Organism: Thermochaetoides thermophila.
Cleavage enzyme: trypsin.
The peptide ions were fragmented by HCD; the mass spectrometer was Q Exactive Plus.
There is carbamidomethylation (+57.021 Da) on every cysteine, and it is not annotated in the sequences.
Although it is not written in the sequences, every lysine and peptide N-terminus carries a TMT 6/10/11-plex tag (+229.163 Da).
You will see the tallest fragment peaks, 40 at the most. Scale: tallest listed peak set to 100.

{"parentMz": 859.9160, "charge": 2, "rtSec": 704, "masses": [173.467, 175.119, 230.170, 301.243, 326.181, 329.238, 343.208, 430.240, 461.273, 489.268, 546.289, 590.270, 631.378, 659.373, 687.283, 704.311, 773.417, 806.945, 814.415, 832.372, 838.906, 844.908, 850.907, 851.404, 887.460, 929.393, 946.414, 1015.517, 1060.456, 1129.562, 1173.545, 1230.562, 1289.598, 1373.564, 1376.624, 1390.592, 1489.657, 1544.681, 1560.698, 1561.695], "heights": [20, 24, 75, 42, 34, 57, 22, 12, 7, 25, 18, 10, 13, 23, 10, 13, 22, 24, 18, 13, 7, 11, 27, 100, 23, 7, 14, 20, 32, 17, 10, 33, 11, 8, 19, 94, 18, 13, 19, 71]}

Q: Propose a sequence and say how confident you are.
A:
1) VCGLNNQNCSPAR (almost certain, 99%)

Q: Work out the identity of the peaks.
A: 175.119 (y1), 230.170 (intact tag), 301.243 (a1), 326.181 (y3-NH3), 329.238 (b1), 343.208 (y3), 430.240 (y4), 461.273 (a2), 489.268 (b2), 546.289 (b3), 590.270 (y5), 631.378 (a4), 659.373 (b4), 687.283 (y6-NH3), 704.311 (y6), 773.417 (b5), 832.372 (y7), 850.907 (precursor-H2O 2+), 851.404 (precursor-NH3 2+), 887.460 (b6), 929.393 (y8-NH3), 946.414 (y8), 1015.517 (b7), 1060.456 (y9), 1129.562 (b8), 1173.545 (y10), 1230.562 (y11), 1289.598 (b9), 1373.564 (y12-NH3), 1376.624 (b10), 1390.592 (y12)

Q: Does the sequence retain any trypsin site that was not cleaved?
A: Missed cleavages: none.

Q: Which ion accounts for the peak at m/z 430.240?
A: At m/z 430.240: y4, corresponding to the last 4 residues (SPAR), charge 1+.